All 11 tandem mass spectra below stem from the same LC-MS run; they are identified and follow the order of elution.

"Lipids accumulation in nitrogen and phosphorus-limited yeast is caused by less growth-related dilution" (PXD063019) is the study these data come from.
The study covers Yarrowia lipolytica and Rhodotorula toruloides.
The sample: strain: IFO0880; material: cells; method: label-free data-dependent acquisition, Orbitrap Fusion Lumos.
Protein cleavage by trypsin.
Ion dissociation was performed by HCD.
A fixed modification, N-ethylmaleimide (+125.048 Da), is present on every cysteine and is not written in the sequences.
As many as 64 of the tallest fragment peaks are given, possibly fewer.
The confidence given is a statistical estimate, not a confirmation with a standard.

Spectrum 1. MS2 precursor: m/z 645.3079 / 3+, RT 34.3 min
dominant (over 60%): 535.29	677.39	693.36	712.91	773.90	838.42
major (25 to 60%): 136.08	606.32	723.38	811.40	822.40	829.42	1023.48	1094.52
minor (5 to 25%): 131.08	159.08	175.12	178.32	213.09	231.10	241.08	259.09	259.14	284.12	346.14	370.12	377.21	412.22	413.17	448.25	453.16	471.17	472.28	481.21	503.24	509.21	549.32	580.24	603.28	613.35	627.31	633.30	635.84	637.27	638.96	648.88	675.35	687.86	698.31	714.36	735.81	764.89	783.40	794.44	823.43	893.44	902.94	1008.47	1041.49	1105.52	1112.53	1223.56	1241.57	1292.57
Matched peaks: 175.12 is y1, 377.21 is y3, 448.25 is y4, 535.29 is y5, 606.32 is y6, 693.36 is y7, 822.40 is y8, 893.44 is y9, 1008.47 is y10, 1105.52 is y11, 687.86 is y13++, 723.38 is y14++, 773.90 is y15++, 838.42 is y16++, 902.94 is y17++, 259.09 is b2, 829.42 is b7, 1041.49 is b9, 1112.53 is b10, 1241.57 is b11, 259.14 is y2-NH3, 675.35 is y7-H2O, 714.36 is y14-H2O++, 764.89 is y15-H2O++, 241.08 is b2-H2O, 370.12 is b3-H2O, 471.17 is b4-H2O, 698.31 is b6-H2O, 811.40 is b7-H2O, 1023.48 is b9-H2O, 1094.52 is b10-H2O, 1223.56 is b11-H2O, 231.10 is a2, 131.08 is int(SA-CO), 159.08 is int(SA), 213.09 is int(PD), 284.12 is int(PDA), 413.17 is int(PDAE)
Best candidate: EEETARLPDAESASATTR
P(correct): 99%
Chemical formula: C77H128N24O34 | Matched intensity: 67%

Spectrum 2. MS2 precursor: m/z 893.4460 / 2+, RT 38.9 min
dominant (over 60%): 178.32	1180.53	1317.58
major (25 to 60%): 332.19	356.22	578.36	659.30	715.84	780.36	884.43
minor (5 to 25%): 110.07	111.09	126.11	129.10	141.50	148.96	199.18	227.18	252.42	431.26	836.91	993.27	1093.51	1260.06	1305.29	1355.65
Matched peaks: 332.19 is y3, 431.26 is y4, 1093.51 is y10, 1180.53 is y11, 1317.58 is y12, 659.30 is y12++, 715.84 is y13++, 780.36 is y14++, 836.91 is y15++, 227.18 is b2, 356.22 is b3, 1355.65 is b12, 129.10 is y1-H2O, 199.18 is a2, 884.43 is precursor-H2O++, 110.07 is Imm-H
Best candidate: LLELHSSSTEEEVGQK
P(correct): 99%
Chemical formula: C75H124N20O30 | Matched intensity: 71% | Protein match: Small ribosomal subunit protein eS1 (RPS1, A0A0K3CND8)

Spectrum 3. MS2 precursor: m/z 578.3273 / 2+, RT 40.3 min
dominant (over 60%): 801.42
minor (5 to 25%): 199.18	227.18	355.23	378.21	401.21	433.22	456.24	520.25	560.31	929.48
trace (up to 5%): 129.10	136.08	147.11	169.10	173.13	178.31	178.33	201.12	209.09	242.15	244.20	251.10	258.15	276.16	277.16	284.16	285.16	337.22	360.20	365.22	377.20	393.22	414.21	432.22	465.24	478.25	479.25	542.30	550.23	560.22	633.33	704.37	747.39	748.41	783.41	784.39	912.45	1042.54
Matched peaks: 433.22 is y4, 520.25 is y5, 633.33 is y6, 704.37 is y7, 801.42 is y8, 401.21 is y8++, 929.48 is y9, 465.24 is y9++, 227.18 is b2, 355.23 is b3, 783.41 is y8-H2O, 784.39 is y8-NH3, 912.45 is y9-NH3, 456.24 is y9-H2O++, 337.22 is b3-H2O, 199.18 is a2, 169.10 is int(PA), 173.13 is int(LS-CO), 201.12 is int(LS), 242.15 is int(LQ), 258.15 is int(LSG)
Best candidate: LLQPALSGNSR
P(correct): 99%
Chemical formula: C49H86N16O16 | Matched intensity: 78%

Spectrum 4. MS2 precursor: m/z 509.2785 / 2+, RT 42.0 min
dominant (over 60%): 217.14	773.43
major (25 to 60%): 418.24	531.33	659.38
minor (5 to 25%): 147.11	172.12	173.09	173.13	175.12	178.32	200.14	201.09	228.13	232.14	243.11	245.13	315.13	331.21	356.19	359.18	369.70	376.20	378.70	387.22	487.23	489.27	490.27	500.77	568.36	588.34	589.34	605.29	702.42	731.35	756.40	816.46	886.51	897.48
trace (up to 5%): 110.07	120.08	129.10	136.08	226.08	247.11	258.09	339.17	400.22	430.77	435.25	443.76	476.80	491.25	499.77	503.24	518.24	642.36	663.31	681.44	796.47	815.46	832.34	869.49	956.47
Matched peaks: 175.12 is y1, 232.14 is y2, 331.21 is y3, 418.24 is y4, 531.33 is y5, 659.38 is y6, 773.43 is y7, 387.22 is y7++, 886.51 is y8, 443.76 is y8++, 245.13 is b2, 359.18 is b3, 487.23 is b4, 642.36 is y6-NH3, 756.40 is y7-NH3, 378.70 is y7-NH3++, 869.49 is y8-NH3, 435.25 is y8-NH3++, 217.14 is a2, 500.77 is precursor-NH3++, 200.14 is int(LN-CO), 228.13 is int(LN), 243.11 is int(NQ), 356.19 is int(LNQ)
Best candidate: MLNQISVGR
P(correct): 99%
Chemical formula: C42H76N14O13S | Matched intensity: 66%

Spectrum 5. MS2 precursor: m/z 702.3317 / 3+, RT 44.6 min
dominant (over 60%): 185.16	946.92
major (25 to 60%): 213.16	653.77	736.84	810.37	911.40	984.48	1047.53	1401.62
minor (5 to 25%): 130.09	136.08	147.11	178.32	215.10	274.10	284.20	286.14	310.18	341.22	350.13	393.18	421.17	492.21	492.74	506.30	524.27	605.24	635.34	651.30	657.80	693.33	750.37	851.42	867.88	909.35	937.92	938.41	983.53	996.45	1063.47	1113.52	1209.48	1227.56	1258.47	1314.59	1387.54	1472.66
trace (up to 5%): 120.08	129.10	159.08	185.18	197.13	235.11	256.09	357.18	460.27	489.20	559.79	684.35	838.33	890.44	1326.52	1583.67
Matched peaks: 147.11 is y1, 310.18 is y2, 506.30 is y4, 635.34 is y5, 750.37 is y6, 984.48 is y8, 492.74 is y8++, 1113.52 is y9, 1227.56 is y10, 1314.59 is y11, 657.80 is y11++, 1401.62 is y12, 1472.66 is y13, 736.84 is y13++, 810.37 is y14++, 867.88 is y15++, 911.40 is y16++, 946.92 is y17++, 996.45 is y18++, 213.16 is b2, 284.20 is b3, 129.10 is y1-H2O, 130.09 is y1-NH3, 937.92 is y17-H2O++, 938.41 is y17-NH3++, 185.16 is a2, 159.08 is int(AS), 197.13 is int(PV), 256.09 is int(ASD-H2O), 274.10 is int(ASD), 350.13 is int(SDF), 393.18 is int(FASS), 421.17 is int(ASDF), 120.08 is Imm-F, 136.08 is Imm-Y
Best candidate: IVASDFASSNEPHDEPVYK
P(correct): 99%
Chemical formula: C93H137N23O33 | Matched intensity: 72%
Another precursor seems to contribute: VDAAPVTVEEVM(ox)K, charge 2, m/z 702.36; its peaks: 215.10 is b2, 286.14 is b3, 357.18 is b4, 851.42 is y7, 1047.53 is y9

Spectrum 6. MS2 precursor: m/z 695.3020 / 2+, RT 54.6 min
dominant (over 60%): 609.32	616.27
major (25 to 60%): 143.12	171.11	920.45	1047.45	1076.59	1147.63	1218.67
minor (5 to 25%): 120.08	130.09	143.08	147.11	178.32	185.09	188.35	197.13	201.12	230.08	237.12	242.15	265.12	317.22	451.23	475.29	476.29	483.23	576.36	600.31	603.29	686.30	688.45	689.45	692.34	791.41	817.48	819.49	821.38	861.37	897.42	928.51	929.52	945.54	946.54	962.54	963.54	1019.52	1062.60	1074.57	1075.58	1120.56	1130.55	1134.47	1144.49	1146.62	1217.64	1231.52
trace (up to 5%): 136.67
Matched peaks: 147.11 is y1, 603.29 is y4, 861.37 is y6, 1047.45 is y7, 1134.47 is y8, 1231.52 is y9, 616.27 is y9++, 130.09 is y1-NH3, 686.30 is precursor-H2O++
Best candidate: GTPSWEECVEK
P(correct): 99%
Chemical formula: C60H88N14O22S | Matched intensity: 23%

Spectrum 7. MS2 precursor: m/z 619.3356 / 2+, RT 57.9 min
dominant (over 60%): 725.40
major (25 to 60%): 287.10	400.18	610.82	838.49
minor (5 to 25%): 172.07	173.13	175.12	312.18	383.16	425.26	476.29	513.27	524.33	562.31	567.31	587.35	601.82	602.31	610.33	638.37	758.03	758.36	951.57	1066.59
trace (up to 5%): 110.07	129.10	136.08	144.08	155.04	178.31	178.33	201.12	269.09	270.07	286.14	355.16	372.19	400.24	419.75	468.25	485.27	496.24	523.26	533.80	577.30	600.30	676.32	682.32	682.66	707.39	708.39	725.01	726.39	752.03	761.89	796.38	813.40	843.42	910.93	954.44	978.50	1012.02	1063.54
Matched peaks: 175.12 is y1, 312.18 is y2, 425.26 is y3, 524.33 is y4, 638.37 is y5, 725.40 is y6, 838.49 is y7, 419.75 is y7++, 951.57 is y8, 476.29 is y8++, 1066.59 is y9, 533.80 is y9++, 562.31 is y10++, 172.07 is b2, 287.10 is b3, 400.18 is b4, 513.27 is b5, 813.40 is b8, 707.39 is y6-H2O, 155.04 is b2-NH3, 269.09 is b3-H2O, 270.07 is b3-NH3, 383.16 is b4-NH3, 496.24 is b5-NH3, 796.38 is b8-NH3, 144.08 is a2, 372.19 is a4, 485.27 is a5, 610.33 is precursor-H2O++, 610.82 is precursor-NH3++, 173.13 is int(IS-CO), 201.12 is int(IS), 286.14 is int(GDL), 110.07 is Imm-H
Best candidate: NGDLISNVLHR
P(correct): 99%
Chemical formula: C52H88N18O17 | Matched intensity: 80%

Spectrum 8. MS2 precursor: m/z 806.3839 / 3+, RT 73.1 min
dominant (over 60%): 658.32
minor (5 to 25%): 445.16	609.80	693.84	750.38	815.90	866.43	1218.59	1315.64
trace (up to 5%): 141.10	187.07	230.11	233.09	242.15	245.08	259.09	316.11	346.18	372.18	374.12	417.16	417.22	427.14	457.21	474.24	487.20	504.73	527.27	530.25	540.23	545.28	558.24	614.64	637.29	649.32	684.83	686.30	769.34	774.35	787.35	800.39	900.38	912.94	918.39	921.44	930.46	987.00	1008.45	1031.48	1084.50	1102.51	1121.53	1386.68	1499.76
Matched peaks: 637.29 is y7, 774.35 is y8, 1008.45 is y10, 504.73 is y10++, 1121.53 is y11, 1218.59 is y12, 609.80 is y12++, 1315.64 is y13, 658.32 is y13++, 1386.68 is y14, 693.84 is y14++, 1499.76 is y15, 750.38 is y15++, 815.90 is y16++, 866.43 is y17++, 930.46 is y18++, 987.00 is y19++, 187.07 is b2, 316.11 is b3, 445.16 is b4, 558.24 is b5, 686.30 is b6, 787.35 is b7, 918.39 is b8, 1031.48 is b9, 1102.51 is b10, 649.32 is y13-H2O++, 684.83 is y14-H2O++, 427.14 is b4-H2O, 540.23 is b5-H2O, 769.34 is b7-H2O, 900.38 is b8-H2O, 1084.50 is b10-H2O, 417.16 is a4, 530.25 is a5, 800.39 is precursor-H2O+++, 230.11 is int(QT), 233.09 is int(TM), 242.15 is int(LQ), 245.08 is int(DE), 259.09 is int(EE), 346.18 is int(TML), 372.18 is int(EEL), 374.12 is int(DEE), 417.22 is int(TMLA), 474.24 is int(LQTM), 487.20 is int(DEEL)
Best candidate: ADEELQTMLAPPLSFHGSSSGSR
P(correct): 99%
Chemical formula: C102H161N29O37S | Matched intensity: 96%

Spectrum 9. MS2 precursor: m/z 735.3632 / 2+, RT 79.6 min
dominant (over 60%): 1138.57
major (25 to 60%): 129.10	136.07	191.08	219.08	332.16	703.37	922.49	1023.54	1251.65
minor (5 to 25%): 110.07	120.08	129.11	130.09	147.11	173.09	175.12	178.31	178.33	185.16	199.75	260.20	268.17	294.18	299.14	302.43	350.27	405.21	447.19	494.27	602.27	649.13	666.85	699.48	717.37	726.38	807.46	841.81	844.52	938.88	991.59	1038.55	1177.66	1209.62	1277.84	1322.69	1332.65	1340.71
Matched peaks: 147.11 is y1, 294.18 is y2, 494.27 is y4, 807.46 is y7, 922.49 is y8, 1023.54 is y9, 1138.57 is y10, 1251.65 is y11, 1322.69 is y12, 219.08 is b2, 332.16 is b3, 447.19 is b4, 129.10 is y1-H2O, 130.09 is y1-NH3, 405.21 is y3-H2O, 268.17 is b3-CH4SO, 191.08 is a2, 120.08 is Imm-F
Best candidate: M(ox)ALDTDSLLAEFK
P(correct): 99%
Chemical formula: C64H104N14O23S | Matched intensity: 56% | Protein match: DNA damage-binding protein CMR1 (RHTO0S_15e03070g, A0A061BD32)

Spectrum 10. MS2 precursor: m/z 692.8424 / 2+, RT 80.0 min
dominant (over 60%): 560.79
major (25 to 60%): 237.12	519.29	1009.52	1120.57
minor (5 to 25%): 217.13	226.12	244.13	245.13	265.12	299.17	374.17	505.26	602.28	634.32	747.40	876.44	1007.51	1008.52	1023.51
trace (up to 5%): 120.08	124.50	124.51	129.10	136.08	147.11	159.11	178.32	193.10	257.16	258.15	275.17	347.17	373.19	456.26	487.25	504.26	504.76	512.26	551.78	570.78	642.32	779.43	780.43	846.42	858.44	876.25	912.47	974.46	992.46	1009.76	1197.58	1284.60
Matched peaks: 147.11 is y1, 275.17 is y2, 519.29 is y4, 634.32 is y5, 747.40 is y6, 876.44 is y7, 1023.51 is y8, 512.26 is y8++, 1120.57 is y9, 560.79 is y9++, 642.32 is y10++, 265.12 is b2, 129.10 is y1-H2O, 257.16 is y2-H2O, 258.15 is y2-NH3, 858.44 is y7-H2O, 551.78 is y9-H2O++, 237.12 is a2, 217.13 is int(PF-CO), 245.13 is int(PF), 373.19 is int(PFQ), 374.17 is int(PFE), 487.25 is int(PFEL), 602.28 is int(PFELD), 120.08 is Imm-F, 136.08 is Imm-Y
Best candidate: TYPFELDPFQK
P(correct): 99%
Chemical formula: C67H93N13O19 | Matched intensity: 77%

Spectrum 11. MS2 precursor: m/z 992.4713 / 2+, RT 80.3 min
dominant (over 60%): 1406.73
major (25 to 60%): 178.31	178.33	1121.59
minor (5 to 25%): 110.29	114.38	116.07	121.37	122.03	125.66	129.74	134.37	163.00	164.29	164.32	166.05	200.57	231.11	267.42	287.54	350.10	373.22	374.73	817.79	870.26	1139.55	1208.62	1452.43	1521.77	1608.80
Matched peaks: 373.22 is y3, 1121.59 is y9, 1208.62 is y10, 1406.73 is y12, 1521.77 is y13, 1608.80 is y14, 350.10 is int(M(ox)SD)
Best candidate: DLM(ox)SDPTSPIIDFYPTR
P(correct): 90%
Chemical formula: C88H134N20O30S | Matched intensity: 43%